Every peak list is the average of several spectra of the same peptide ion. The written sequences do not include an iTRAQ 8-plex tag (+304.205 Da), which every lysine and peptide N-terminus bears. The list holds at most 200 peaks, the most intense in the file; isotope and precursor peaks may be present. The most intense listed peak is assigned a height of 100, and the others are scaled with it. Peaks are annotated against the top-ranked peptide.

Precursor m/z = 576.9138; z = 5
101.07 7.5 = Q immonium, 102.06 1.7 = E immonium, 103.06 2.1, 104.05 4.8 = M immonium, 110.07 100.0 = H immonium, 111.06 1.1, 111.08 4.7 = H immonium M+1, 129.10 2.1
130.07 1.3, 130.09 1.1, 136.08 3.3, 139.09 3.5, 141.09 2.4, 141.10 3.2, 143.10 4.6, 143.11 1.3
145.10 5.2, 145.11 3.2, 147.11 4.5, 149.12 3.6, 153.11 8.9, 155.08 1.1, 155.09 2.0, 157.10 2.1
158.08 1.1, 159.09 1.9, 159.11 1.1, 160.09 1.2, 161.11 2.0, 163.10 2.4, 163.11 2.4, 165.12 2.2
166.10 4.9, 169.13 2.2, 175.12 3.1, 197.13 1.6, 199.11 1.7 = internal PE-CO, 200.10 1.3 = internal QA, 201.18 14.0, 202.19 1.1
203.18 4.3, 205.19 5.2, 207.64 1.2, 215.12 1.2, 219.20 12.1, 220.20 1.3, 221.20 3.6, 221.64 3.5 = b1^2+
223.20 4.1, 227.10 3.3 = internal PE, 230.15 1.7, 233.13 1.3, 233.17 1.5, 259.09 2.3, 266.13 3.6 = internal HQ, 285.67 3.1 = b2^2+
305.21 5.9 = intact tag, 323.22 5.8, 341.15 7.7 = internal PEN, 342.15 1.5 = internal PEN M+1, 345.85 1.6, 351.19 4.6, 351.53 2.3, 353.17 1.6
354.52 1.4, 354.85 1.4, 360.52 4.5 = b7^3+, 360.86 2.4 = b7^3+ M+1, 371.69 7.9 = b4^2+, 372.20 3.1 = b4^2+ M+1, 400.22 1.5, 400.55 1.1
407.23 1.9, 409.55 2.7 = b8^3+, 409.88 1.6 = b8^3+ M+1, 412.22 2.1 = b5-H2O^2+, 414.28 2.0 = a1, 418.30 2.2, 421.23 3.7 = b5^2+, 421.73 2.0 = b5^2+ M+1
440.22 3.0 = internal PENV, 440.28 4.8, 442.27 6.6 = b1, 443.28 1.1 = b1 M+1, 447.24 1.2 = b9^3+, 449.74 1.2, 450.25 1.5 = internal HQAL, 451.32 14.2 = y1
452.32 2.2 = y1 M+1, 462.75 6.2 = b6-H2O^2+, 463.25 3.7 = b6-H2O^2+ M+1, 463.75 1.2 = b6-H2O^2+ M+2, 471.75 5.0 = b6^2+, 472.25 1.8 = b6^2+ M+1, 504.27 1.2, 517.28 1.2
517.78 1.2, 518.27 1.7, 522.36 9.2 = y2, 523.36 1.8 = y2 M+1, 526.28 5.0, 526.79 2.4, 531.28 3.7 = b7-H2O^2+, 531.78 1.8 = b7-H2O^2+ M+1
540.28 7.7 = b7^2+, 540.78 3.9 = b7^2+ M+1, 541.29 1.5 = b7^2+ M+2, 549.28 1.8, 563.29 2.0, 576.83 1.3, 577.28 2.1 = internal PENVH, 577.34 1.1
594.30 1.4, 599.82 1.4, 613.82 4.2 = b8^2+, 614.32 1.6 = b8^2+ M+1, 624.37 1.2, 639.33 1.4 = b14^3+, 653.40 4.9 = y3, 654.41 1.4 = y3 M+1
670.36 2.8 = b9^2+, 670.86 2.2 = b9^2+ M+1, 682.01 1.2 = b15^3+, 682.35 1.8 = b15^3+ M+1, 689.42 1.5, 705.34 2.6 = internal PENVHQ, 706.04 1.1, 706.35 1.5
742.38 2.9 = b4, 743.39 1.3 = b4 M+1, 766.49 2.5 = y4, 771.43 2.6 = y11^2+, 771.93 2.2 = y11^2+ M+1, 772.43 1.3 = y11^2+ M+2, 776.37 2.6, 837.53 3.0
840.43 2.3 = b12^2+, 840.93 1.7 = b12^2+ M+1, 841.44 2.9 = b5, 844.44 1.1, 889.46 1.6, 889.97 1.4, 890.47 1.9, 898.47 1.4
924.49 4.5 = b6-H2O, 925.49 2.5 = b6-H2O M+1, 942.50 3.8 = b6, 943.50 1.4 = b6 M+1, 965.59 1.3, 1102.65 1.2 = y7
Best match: HQGDVTHFLPENVHQALMAK
ID confidence: secure
Runners-up: none
Modifications: only the fixed ones; Elemental formula: C114[13C]14H202N36[15N]2O35S; Theoretical neutral mass: 2879.5326 Da; Bonds covered: 16 of 19; Source protein: Phosphopantetheine adenylyltransferase (coaD, P0A6I6); Position in protein: 138-157

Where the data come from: In terms of species, the sample is from Escherichia coli. The fragmentation method was HCD.